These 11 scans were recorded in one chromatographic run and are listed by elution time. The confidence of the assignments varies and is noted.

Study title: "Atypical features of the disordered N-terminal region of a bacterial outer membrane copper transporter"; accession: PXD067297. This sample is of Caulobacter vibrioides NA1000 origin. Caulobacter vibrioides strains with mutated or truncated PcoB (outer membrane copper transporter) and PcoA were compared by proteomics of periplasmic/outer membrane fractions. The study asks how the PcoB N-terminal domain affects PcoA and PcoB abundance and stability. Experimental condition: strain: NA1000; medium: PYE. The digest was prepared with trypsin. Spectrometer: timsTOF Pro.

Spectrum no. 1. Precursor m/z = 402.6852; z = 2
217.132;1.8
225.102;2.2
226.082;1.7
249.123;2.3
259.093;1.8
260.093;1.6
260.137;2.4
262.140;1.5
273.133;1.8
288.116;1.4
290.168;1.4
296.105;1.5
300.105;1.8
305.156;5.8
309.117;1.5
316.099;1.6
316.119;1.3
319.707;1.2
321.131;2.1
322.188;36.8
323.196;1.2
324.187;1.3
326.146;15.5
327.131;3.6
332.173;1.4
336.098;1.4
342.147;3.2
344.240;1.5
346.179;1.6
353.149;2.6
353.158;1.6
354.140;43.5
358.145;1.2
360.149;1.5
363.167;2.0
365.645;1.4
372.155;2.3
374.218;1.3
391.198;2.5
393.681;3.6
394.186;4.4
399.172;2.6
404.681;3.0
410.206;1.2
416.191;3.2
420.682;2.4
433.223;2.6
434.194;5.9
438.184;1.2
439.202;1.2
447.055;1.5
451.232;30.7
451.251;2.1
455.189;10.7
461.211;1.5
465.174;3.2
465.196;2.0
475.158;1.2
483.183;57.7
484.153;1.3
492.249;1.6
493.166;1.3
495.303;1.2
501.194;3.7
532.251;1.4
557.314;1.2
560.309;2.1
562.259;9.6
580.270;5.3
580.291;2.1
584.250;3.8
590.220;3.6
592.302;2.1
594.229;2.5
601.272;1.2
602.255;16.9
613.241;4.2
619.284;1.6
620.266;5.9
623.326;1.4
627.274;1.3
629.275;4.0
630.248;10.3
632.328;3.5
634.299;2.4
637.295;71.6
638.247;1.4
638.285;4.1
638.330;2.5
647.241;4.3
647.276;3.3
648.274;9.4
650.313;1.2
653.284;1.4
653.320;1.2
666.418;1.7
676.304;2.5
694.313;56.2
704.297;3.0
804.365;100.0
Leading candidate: no peptide assigned

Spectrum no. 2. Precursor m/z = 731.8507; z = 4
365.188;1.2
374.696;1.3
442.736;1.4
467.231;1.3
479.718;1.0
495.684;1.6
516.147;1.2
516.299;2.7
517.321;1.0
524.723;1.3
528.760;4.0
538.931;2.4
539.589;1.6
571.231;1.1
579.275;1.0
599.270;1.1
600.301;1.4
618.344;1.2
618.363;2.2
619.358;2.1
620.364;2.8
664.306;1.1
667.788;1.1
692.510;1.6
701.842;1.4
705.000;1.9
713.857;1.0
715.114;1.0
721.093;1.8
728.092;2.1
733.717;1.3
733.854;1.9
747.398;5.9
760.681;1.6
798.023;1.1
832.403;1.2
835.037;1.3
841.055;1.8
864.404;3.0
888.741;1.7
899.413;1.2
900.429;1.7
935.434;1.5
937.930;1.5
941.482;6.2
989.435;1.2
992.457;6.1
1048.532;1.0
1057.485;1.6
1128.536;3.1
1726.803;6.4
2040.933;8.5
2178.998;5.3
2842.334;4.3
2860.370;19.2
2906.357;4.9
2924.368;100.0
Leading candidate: SM[+15.9949]NNVGRPTRPEAANDAAN[+0.9840]GHETLTGAR, 0.80; alternatively another sequence or form, 0.20
Ion assignments:
442.736	y8++
517.321	y5
528.760	y10++
599.270	y18+++
618.363	y6
713.857	b13++
747.398	y7
841.055	b24+++
899.413	b17++
941.482	y9
992.457	b19++
1726.803	b16
2040.933	b20
2924.368	precursor

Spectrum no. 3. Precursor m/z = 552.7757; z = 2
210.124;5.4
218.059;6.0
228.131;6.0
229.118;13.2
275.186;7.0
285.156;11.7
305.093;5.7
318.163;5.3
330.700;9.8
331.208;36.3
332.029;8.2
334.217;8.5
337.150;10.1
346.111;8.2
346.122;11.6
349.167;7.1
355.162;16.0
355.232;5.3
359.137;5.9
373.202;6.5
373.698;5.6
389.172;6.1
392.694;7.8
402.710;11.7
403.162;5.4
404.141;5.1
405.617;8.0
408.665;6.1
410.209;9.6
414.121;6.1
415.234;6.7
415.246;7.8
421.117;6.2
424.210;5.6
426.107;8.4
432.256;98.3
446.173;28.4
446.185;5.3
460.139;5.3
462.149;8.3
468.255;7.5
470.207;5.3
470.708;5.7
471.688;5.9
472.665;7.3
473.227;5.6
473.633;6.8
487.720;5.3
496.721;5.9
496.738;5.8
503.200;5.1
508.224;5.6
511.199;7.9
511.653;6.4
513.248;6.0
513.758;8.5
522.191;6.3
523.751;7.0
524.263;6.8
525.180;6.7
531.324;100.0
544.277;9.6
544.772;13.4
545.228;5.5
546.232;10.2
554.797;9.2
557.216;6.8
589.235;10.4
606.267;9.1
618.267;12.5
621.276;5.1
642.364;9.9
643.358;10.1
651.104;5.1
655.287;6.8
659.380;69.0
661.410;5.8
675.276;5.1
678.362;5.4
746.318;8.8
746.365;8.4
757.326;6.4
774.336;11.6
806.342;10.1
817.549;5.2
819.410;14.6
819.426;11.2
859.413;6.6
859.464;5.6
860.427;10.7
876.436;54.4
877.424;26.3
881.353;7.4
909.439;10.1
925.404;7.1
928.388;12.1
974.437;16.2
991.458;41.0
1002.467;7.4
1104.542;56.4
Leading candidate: LDGC[+57.0215]QVTGVR, 0.99
Ion assignments:
218.059	int GC[+57.0215]
228.131	int QV
229.118	b2
331.208	y3
410.209	y7++
415.234	y4-NH3
432.256	y4
446.173	b4
487.720	y9-NH3++
531.324	y5
642.364	y6-NH3
655.287	b6-H2O
659.380	y6
757.326	b7-NH3
774.336	b7
819.410	y7
859.413	y8-NH3
876.436	y8
974.437	y9-NH3
991.458	y9
1104.542	precursor

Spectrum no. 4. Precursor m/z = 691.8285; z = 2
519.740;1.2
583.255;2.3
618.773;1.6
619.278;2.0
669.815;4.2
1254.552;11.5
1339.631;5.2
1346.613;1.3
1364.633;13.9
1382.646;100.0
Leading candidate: no peptide assigned

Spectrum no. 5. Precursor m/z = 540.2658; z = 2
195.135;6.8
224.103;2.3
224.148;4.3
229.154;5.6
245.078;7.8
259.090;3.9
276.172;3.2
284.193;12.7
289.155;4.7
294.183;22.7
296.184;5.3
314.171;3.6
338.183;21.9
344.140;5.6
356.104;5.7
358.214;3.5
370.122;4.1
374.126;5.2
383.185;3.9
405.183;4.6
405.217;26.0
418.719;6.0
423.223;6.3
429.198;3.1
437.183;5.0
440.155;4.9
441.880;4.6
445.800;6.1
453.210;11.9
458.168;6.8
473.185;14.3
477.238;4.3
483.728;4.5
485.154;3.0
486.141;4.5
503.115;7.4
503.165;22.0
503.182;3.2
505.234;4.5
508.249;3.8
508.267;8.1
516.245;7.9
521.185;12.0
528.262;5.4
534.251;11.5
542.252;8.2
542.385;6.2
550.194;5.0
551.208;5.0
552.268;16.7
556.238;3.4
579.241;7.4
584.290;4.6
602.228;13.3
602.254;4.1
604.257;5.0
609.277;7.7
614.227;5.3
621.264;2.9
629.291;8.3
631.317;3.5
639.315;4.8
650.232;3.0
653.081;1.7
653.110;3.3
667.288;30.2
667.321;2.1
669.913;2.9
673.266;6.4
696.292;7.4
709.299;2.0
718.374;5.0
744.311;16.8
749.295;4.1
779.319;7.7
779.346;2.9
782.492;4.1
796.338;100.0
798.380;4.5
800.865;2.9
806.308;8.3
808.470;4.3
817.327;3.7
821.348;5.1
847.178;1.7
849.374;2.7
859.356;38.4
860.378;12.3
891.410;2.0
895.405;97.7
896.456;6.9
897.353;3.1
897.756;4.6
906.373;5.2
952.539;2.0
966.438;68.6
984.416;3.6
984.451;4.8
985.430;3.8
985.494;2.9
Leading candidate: LAVEDEEFK, 0.99
Ion assignments:
245.078	int ED
259.090	int EE
276.172	y2-H2O
284.193	b3
294.183	y2
405.217	y3-H2O
423.223	y3
473.185	int VEDE
483.728	y8++
503.165	int EDEE
521.185	int DEEF
528.262	b5
534.251	y4-H2O
552.268	y4
667.288	y5
779.319	y6-NH3
796.338	y6
895.405	y7
966.438	y8

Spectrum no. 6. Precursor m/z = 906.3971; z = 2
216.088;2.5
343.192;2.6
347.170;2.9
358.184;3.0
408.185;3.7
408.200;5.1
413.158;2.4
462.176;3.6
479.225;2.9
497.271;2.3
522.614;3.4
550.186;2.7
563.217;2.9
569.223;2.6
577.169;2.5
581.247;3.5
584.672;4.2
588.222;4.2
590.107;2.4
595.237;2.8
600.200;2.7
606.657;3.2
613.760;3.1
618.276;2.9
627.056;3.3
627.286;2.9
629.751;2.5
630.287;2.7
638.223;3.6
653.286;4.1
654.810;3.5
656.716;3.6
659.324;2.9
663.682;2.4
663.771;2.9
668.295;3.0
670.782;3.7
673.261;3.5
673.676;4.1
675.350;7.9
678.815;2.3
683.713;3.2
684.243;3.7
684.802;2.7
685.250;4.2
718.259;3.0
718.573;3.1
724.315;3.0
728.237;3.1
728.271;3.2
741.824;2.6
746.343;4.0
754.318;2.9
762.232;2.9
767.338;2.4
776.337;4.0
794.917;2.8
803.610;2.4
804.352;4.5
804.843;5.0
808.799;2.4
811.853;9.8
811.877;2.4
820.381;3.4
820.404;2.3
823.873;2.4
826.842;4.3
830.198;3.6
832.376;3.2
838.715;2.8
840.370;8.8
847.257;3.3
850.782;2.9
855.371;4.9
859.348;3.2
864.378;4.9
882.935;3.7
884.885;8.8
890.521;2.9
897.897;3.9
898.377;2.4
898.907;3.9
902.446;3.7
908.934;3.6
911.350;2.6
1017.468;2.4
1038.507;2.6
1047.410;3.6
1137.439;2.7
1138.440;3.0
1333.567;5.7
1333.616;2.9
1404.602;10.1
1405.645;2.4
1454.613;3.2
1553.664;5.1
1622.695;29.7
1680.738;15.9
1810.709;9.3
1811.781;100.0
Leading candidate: TGGAADDEGHPEPVAFAGN, 0.99
Ion assignments:
347.170	int AFAG
408.185	y4
479.225	y5
569.223	b12++
588.222	b7
675.350	y7
754.318	y15-H2O++
767.338	b16-H2O++
776.337	b16++
811.853	b17++
840.370	b18++
897.897	precursor-NH3++
911.350	b10
1038.507	y10
1137.439	b12
1138.440	b12 M+1
1333.567	b14
1404.602	b15
1454.613	y14
1622.695	b17
1811.781	precursor

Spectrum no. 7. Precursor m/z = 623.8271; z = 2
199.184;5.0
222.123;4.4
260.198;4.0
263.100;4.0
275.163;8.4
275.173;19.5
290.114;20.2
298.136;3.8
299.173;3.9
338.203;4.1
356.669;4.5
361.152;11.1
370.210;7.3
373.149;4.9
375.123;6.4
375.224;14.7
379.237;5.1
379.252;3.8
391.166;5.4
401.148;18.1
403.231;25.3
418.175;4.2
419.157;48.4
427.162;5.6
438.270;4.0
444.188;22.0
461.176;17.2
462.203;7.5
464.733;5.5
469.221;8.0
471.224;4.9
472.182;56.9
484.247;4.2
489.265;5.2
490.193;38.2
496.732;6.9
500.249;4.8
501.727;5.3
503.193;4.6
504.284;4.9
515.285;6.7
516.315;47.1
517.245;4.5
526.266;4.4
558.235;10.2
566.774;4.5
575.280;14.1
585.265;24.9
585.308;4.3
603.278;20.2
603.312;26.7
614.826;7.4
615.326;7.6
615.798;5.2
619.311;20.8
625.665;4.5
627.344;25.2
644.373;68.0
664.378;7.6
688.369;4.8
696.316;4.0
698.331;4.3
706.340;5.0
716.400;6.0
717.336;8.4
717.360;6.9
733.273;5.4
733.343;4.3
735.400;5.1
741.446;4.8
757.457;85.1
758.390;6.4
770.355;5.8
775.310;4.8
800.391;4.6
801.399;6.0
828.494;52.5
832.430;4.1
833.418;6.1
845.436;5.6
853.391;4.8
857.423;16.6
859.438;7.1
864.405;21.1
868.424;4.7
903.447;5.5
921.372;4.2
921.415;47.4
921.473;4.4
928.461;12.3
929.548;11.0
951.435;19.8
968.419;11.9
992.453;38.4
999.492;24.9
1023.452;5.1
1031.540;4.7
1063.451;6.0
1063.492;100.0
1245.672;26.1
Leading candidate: D[-18.0106]GYTALQLGAGAK, 0.80; alternatively DGYT[-18.0106]ALQLGAGAK, 0.05; alternatively another sequence or form, 0.15
Localization is not certain.
Ion assignments under the best match:
275.173	y3
290.114	a3
299.173	int QLG
370.210	int QLGA
379.237	y8++
401.148	b4-H2O
403.231	y5
419.157	b4
472.182	b5-H2O
490.193	b5
516.315	y6
575.280	a6
585.265	b6-H2O
603.278	b6
614.826	precursor-H2O++
615.326	precursor-H2O++ M+1
627.344	y7-NH3
644.373	y7
757.457	y8
828.494	y9
929.548	y10

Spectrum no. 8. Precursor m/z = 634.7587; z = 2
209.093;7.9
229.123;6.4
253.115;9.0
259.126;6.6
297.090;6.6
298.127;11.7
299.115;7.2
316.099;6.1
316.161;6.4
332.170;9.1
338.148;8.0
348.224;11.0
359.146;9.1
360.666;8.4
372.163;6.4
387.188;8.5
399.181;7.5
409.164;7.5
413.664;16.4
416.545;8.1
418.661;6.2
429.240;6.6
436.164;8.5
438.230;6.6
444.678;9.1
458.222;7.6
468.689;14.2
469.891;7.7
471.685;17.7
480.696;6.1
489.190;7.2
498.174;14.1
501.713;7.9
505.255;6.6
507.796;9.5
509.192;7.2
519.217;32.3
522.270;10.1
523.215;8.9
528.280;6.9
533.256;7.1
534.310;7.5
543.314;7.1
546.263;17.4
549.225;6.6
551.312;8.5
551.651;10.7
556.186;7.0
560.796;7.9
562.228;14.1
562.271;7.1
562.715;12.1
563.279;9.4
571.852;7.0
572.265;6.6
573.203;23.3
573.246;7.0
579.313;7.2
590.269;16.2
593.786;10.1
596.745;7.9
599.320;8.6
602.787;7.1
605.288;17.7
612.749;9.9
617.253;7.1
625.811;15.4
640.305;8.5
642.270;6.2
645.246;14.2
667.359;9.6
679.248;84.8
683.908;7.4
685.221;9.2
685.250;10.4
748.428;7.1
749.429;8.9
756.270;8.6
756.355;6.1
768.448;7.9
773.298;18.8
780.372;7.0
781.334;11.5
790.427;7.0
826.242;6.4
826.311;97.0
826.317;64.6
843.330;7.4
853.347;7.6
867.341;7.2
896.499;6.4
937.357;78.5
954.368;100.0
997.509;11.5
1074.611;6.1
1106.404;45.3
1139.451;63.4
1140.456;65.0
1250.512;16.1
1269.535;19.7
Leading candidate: GAWQFC[+57.0215]EHAY, 0.99
Ion assignments:
253.115	y2
372.163	y3-H2O
413.664	y6++
436.164	int QFC[+57.0215]
468.689	y7-H2O++
498.174	int C[+57.0215]EHA
519.217	y4
562.271	a5
572.265	b5-H2O
573.246	b5-NH3
590.269	b5
679.248	y5
826.317	y6
937.357	y7-NH3
954.368	y7
1140.456	y8

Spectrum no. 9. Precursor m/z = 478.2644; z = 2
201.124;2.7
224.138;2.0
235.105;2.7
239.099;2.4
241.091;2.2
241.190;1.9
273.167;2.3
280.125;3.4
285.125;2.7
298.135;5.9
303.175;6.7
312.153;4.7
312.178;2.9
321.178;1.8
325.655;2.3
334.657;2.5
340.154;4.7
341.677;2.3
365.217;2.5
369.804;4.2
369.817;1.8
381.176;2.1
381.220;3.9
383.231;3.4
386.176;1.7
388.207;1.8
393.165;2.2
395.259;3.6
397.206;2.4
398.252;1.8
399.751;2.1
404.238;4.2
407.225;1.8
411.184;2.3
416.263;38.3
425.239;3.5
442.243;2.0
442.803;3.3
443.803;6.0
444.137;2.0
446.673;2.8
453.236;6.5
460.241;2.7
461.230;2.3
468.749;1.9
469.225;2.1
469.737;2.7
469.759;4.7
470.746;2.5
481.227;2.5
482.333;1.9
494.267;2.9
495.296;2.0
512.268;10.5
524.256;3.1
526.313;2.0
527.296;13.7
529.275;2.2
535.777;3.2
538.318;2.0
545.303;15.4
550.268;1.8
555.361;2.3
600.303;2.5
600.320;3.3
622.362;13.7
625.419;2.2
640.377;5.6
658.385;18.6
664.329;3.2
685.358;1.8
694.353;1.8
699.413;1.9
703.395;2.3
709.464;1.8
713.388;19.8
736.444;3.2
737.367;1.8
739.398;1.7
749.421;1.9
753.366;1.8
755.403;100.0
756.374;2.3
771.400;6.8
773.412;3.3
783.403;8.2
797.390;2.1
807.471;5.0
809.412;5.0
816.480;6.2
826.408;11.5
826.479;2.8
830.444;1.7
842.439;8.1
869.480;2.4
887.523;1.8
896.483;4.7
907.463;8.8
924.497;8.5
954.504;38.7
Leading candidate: SLD[-18.0106]LELAGR, 0.90
Ion assignments:
201.124	b2
280.125	b3-H2O
298.135	b3
303.175	y3
321.178	y6-NH3++
398.252	y4-H2O
416.263	y4
453.236	int LD[-18.0106]LE
469.759	precursor-NH3++
527.296	y5-H2O
545.303	y5
640.377	y6-H2O
658.385	y6
755.403	y7

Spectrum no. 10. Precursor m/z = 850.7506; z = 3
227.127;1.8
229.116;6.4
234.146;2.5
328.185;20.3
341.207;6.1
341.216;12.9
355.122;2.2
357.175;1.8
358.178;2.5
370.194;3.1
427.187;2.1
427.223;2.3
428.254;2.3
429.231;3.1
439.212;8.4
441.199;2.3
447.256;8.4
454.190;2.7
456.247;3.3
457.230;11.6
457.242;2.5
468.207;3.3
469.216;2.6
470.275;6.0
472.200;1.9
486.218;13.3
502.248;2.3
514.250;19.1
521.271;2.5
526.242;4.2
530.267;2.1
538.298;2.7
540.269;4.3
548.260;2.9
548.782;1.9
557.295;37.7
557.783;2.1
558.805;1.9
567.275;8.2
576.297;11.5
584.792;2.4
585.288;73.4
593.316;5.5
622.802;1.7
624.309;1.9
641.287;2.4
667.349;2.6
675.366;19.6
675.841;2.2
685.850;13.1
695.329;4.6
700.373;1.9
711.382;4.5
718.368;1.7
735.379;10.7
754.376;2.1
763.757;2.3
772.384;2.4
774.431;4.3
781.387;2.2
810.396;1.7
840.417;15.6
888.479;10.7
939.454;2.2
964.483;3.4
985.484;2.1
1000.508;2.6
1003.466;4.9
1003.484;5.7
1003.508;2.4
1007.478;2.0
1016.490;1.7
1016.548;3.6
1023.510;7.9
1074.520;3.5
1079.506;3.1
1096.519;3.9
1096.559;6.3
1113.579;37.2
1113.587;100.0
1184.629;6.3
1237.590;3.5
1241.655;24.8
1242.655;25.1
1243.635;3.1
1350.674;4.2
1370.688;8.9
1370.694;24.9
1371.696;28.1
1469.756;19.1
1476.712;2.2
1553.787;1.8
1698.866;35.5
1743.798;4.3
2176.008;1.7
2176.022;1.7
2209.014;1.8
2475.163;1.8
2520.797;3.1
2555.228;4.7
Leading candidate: DIQTSNLNLNAQYAYEQNQPPK at M+1, 0.70; alternatively DIQTSNLN[+0.9840]LNAQYAYEQNQPPK, 0.10; alternatively another sequence or form, 0.20
A deamidated peptide is hard to tell from a heavier isotope of the unmodified one.
Ion assignments under the best match:
229.116	b2
341.216	y3
357.175	b3
441.199	b4-NH3
502.248	y8++
641.287	b6-H2O
711.382	y6
754.376	b7-H2O
772.384	b7
840.417	y7
985.484	y8-H2O
1003.484	y8
1074.520	y9
1096.519	b10-NH3
1237.590	y10
2176.022	y19-NH3
2209.014	b19

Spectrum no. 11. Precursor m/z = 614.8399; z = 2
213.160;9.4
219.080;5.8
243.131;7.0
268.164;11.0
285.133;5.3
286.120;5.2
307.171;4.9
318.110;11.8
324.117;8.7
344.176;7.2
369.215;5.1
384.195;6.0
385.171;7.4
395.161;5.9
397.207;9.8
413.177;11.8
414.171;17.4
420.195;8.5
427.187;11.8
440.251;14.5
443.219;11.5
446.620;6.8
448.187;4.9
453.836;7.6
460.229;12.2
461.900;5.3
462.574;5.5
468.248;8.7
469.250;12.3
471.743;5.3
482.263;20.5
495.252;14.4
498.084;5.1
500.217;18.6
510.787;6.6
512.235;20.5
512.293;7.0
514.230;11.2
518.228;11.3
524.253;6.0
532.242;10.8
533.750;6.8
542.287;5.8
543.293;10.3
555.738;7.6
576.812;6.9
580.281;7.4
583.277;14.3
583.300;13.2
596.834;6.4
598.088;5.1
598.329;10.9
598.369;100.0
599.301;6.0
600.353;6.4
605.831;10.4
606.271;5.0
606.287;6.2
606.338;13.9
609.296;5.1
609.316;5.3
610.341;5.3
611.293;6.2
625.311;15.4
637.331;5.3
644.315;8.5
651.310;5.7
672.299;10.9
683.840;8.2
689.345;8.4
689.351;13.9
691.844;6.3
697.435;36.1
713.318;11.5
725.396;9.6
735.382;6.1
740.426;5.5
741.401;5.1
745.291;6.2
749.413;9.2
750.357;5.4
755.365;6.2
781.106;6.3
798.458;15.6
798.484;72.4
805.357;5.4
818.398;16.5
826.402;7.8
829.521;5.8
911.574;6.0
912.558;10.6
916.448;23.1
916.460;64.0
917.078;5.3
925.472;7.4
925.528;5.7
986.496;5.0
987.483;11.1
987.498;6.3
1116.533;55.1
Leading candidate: MDALTVPAAALR, 0.70; alternatively another sequence or form, 0.30
Ion assignments:
219.080	a2
268.164	int VPA
318.110	b3
369.215	int TVPA
413.177	b4-H2O
514.230	b5-H2O
532.242	b5
598.369	y6
605.831	precursor-H2O++
606.338	precursor-H2O++ M+1
697.435	y7
798.484	y8
911.574	y9